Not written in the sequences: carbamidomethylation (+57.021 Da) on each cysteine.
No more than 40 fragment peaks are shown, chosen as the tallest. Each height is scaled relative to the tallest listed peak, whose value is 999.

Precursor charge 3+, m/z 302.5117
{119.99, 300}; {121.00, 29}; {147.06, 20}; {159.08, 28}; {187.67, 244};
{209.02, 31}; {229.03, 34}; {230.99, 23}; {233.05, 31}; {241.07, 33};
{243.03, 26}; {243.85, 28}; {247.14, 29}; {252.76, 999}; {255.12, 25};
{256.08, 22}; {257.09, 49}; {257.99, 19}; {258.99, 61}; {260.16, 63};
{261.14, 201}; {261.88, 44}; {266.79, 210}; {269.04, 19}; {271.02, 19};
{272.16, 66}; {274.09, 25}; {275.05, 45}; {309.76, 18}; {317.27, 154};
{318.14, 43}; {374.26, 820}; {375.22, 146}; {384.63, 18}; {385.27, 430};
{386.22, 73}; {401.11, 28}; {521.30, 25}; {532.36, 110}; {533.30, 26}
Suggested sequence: DRLFGGIK, confident, 99%
Modifications: none; Elemental formula: C41H68N12O11; Theoretical neutral mass: 904.5131 Da; Precursor error: +0.2 ppm; Explained intensity: 63%; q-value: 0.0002; Protein match: Glutathione reductase (pgr1, P78965); Residues: 335-342; Protein's organism: Schizosaccharomyces pombe; Stretches of unproven order: D1-R2
Peak annotations:
  119.99 imm(F)
  147.06 y1+
  187.67 y4++
  255.12 b2-NH3+
  260.16 y2+
  261.14 y5++
  266.79 b4++
  272.16 b2+
  317.27 y3+
  374.26 y4+
  375.22 y4+ iso1
  385.27 b3+
  386.22 b3+ iso1
  521.30 y5+
  532.36 b4+
  533.30 b4+ iso1

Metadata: Sample species: Schizosaccharomyces pombe OY26. The peptides come from proteins digested with Asp-N. Instrument: LTQ Orbitrap Elite; fragmentation: CID. Expect fragment mass errors of up to 0.5 m/z.